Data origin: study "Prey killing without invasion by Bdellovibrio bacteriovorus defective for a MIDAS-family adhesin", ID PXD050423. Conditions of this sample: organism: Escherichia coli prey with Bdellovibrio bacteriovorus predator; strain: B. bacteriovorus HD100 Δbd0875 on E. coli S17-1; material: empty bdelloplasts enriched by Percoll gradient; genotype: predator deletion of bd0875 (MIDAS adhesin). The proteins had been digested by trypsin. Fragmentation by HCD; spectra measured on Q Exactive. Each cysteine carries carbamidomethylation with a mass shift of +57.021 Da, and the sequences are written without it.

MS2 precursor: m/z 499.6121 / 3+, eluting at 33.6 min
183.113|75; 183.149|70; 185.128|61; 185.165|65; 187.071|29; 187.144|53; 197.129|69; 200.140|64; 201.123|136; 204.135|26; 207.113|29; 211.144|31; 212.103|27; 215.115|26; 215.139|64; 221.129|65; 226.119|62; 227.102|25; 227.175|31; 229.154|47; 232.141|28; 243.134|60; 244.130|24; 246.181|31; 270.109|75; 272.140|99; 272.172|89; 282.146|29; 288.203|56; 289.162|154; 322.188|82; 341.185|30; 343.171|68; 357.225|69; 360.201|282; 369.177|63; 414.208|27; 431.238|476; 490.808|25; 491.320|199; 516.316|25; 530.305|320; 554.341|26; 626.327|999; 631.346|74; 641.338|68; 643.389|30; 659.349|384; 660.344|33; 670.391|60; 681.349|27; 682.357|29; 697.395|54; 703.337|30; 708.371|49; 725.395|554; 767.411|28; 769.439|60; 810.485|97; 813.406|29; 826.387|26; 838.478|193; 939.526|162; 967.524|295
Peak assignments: 626.327 b6, 725.395 b7, 431.238 y5, 659.349 y7, 530.305 y6, 967.524 b9, 360.201 y4, 838.478 b8, 939.526 a9, 289.162 y3, 201.123 b2, 810.485 a8, 183.113 b2-H2O, 270.109 PGD internal, 357.225 b3, 343.171 y4-NH3, 641.338 y7-H2O, 215.139 IE-CO internal, 369.177 PGDV internal, 243.134 IE internal, 697.395 a7, 708.371 b7-NH3, 232.141 y2, 414.208 y5-NH3, 215.115 y2-NH3
Candidate peptides:
  SLRPGDVIEVAAGGR (prob. 0.99)
PTMs: none
Molecular formula: C63H109N21O21
Share of listed intensity explained: 72%
Cleavages seen: 10 of 14
Precursor neutral mass: 1495.814 Da
Residues the ladder does not order: S1-L2, P4-D6, G14-R15